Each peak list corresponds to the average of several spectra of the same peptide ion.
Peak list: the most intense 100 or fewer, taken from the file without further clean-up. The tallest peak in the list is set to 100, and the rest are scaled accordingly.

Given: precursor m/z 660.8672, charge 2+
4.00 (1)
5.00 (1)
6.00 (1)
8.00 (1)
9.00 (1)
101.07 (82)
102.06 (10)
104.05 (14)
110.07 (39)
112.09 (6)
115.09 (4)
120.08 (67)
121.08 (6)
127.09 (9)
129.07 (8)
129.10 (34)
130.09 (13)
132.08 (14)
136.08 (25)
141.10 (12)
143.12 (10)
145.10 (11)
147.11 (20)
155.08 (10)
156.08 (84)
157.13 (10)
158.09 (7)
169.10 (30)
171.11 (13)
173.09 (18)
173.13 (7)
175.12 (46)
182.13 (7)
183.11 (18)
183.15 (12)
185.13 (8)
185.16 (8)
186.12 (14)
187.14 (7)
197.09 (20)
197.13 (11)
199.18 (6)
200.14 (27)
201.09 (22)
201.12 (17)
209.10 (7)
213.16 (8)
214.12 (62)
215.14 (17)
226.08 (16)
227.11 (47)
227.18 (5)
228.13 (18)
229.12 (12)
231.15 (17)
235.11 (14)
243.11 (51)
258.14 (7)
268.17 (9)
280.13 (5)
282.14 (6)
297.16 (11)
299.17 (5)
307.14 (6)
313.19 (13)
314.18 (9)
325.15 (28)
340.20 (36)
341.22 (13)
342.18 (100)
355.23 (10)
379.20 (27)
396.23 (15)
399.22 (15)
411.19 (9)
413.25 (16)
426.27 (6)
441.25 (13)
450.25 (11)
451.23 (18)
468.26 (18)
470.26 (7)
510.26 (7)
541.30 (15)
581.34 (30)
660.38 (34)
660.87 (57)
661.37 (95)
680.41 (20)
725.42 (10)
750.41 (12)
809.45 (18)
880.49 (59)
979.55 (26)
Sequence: VNQVAEVLQLAH
Conf.: confident, 99%
Mods: none
Calculated monoisotopic mass: 1319.7197 Da
Intensity explained: 49%
Protein match: Maltose/maltodextrin import ATP-binding protein MalK (malK, P68187)
Position in protein: 114-125
Species: Escherichia coli
Residues whose order the peaks leave open: V1-N2
Peak annotations:
* 101.07 = immonium Q
* 102.06 = immonium E
* 110.07 = immonium H
* 156.08 = y1
* 186.12 = a2
* 197.09 = b2-17
* 209.10 = y2-18
* 214.12 = b2
* 227.11 = y2
* 299.17 = internal-QVA
* 313.19 = internal-QLA
* 314.18 = a3
* 325.15 = b3-17
* 340.20 = y3
* 341.22 = internal-VLQ
* 342.18 = b3
* 355.23 = internal-LQL
* 396.23 = y7-18(2+)
* 399.22 = internal-VAEV
* 413.25 = a4
* 426.27 = internal-LQLA
* 441.25 = b4
* 450.25 = y4-18
* 451.23 = y4-17
* 468.26 = y4
* 470.26 = internal-EVLQ
* 581.34 = y5
* 660.87 = parent(2+)
* 680.41 = y6
* 809.45 = y7
* 880.49 = y8
* 979.55 = y9

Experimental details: Sample: Escherichia coli. The spectra were recorded with HCD fragmentation.